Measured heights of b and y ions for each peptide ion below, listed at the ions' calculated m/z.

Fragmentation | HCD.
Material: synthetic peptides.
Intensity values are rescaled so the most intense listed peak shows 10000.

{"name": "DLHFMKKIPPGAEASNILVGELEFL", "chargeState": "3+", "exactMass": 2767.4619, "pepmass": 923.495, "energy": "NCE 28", "peakList": [[132.102,1053,"y1+"],[229.118,526,"b2+"],[279.170,7368,"y2+"],[366.177,1053,"b3+"],[408.213,526,"y3+"],[513.246,526,"b4+"],[644.286,789,"b5+"],[768.406,263,"b14++"],[772.381,263,"b6+"],[806.429,263,"y7+"],[811.922,526,"b15++"],[868.943,4211,"b16++"],[900.476,526,"b7+"],[925.485,9209,"b17++"],[982.027,10000,"b18++"],[1013.560,2368,"b8+"],[1031.561,8159,"b19++"],[1060.072,2106,"b20++"],[1110.613,1053,"b9+"],[1124.593,7104,"b21++"],[1181.135,1842,"b22++"],[1245.657,4211,"b23++"]]}

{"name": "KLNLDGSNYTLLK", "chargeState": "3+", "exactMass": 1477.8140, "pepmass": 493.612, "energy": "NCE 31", "peakList": [[147.113,7300,"y1+"],[187.144,1400,"y3++"],[242.186,1899,"b2+"],[260.197,7202,"y2+"],[292.674,700,"b5++"],[319.200,600,"y5++"],[321.184,100,"b6++"],[356.229,4099,"b3+"],[364.701,100,"b7++"],[373.281,5400,"y3+"],[376.221,100,"y6++"],[469.313,5801,"b4+"],[474.329,10000,"y4+"],[503.254,100,"b9++"],[553.777,100,"b10++"],[584.340,3301,"b5+"],[637.392,7402,"y5+"],[641.362,3201,"b6+"],[728.394,1899,"b7+"],[751.435,5000,"y6+"],[838.467,700,"y7+"],[842.437,3401,"b8+"],[895.488,1600,"y8+"],[1005.500,300,"b9+"],[1010.515,400,"y9+"],[1106.548,100,"b10+"],[1219.632,100,"b11+"]]}

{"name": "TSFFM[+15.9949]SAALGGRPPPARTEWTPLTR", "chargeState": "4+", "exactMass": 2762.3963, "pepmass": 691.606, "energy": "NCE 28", "peakList": [[175.119,300,"y1+"],[189.087,1300,"b2+"],[336.155,600,"b3+"],[483.224,200,"b4+"],[597.992,500,"y16+++"],[635.687,500,"y17+++"],[659.366,1300,"y18+++"],[664.332,100,"b19+++"],[670.327,100,"b13++"],[683.045,1300,"y19+++"],[712.055,5898,"y20+++"],[712.886,100,"y12++"],[761.067,7202,"y21+++"],[761.412,10000,"y13++"],[792.392,100,"b22+++"],[810.090,6699,"y22+++"],[859.113,3501,"y23+++"],[1003.521,100,"y8+"]]}

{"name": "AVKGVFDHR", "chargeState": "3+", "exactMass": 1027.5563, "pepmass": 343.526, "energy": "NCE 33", "peakList": [[156.593,500,"y2++"],[171.113,300,"b2+"],[175.119,3201,"y1+"],[287.640,500,"y4++"],[312.178,10000,"y2+"],[356.229,500,"b4+"],[365.685,200,"y6++"],[427.205,1000,"y3+"],[429.733,300,"y7++"],[455.298,300,"b5+"],[574.273,1600,"y4+"],[673.342,400,"y5+"],[730.363,2400,"y6+"]]}

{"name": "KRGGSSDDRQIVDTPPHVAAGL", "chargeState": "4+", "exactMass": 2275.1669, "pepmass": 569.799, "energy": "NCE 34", "peakList": [[132.102,7500,"y1+"],[189.123,5698,"y2+"],[260.160,500,"y3+"],[285.203,300,"b2+"],[287.159,300,"b6++"],[331.198,200,"y4+"],[344.672,200,"b7++"],[363.179,1400,"b10+++"],[381.219,700,"y8++"],[400.874,1500,"b11+++"],[402.186,100,"b8++"],[430.266,200,"y5+"],[433.897,400,"b12+++"],[472.239,2100,"b13+++"],[480.236,1200,"b9++"],[489.256,100,"y10++"],[505.922,3799,"b14+++"],[538.273,1500,"b15+++"],[544.266,3899,"b10++"],[567.325,600,"y6+"],[570.624,1000,"b16+++"],[573.310,900,"b6+"],[600.808,5098,"b11++"],[616.310,9902,"b17+++"],[649.333,3201,"b18+++"],[650.342,2400,"b12++"],[659.362,400,"y13++"],[664.378,1300,"y7+"],[673.012,3501,"b19+++"],[688.337,2000,"b7+"],[696.691,1100,"b20+++"],[707.855,10000,"b13++"],[715.698,1200,"b21+++"],[716.698,1400,"y21+++"],[758.379,6401,"b14++"],[761.430,2800,"y8+"],[803.364,300,"b8+"],[806.906,400,"b15++"],[855.432,400,"b16++"],[862.478,200,"y9+"],[923.961,900,"b17++"],[977.505,200,"y10+"]]}

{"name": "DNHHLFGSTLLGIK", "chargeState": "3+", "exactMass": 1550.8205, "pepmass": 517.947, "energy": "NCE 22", "peakList": [[147.113,1500,"y1+"],[230.077,600,"b2+"],[252.601,600,"b4++"],[260.197,300,"y2+"],[272.197,100,"y5++"],[309.143,3701,"b5++"],[317.218,1500,"y3+"],[322.721,500,"y6++"],[366.237,300,"y7++"],[367.136,400,"b3+"],[382.677,7900,"b6++"],[411.188,2600,"b7++"],[430.302,1700,"y4+"],[454.704,1899,"b8++"],[468.282,1899,"y9++"],[504.195,4900,"b4+"],[505.228,1600,"b9++"],[524.824,1600,"y10++"],[543.386,1700,"y5+"],[561.770,1300,"b10++"],[593.353,900,"y11++"],[617.279,3899,"b5+"],[644.434,2000,"y6+"],[646.823,3201,"b12++"],[661.883,2800,"y12++"],[703.365,700,"b13++"],[731.466,2000,"y7+"],[764.347,400,"b6+"],[788.488,10000,"y8+"],[821.369,400,"b7+"],[935.556,3301,"y9+"],[1009.449,100,"b9+"],[1048.640,200,"y10+"],[1292.638,200,"b12+"]]}

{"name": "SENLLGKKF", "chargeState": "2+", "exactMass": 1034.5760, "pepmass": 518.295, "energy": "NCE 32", "peakList": [[166.086,3101,"y1+"],[217.082,10000,"b2+"],[294.181,5898,"y2+"],[331.125,9102,"b3+"],[353.237,500,"y6++"],[410.258,2800,"y7++"],[422.276,1600,"y3+"],[435.756,300,"b8++"],[444.209,3601,"b4+"],[474.779,900,"y8++"],[479.298,7100,"y4+"],[557.293,700,"b5+"],[592.382,8799,"y5+"],[614.314,200,"b6+"],[705.466,2900,"y6+"],[742.409,200,"b7+"],[819.509,5698,"y7+"],[870.504,800,"b8+"],[948.551,400,"y8+"]]}

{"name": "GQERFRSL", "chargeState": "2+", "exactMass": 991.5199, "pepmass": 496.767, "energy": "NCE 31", "peakList": [[132.102,2222,"y1+"],[186.087,6665,"b2+"],[219.134,3333,"y2+"],[339.706,7778,"y5++"],[375.235,1111,"y3+"],[387.704,10000,"b6++"],[404.227,1111,"y6++"],[431.220,3333,"b7++"],[471.231,3333,"b4+"],[522.303,4443,"y4+"]]}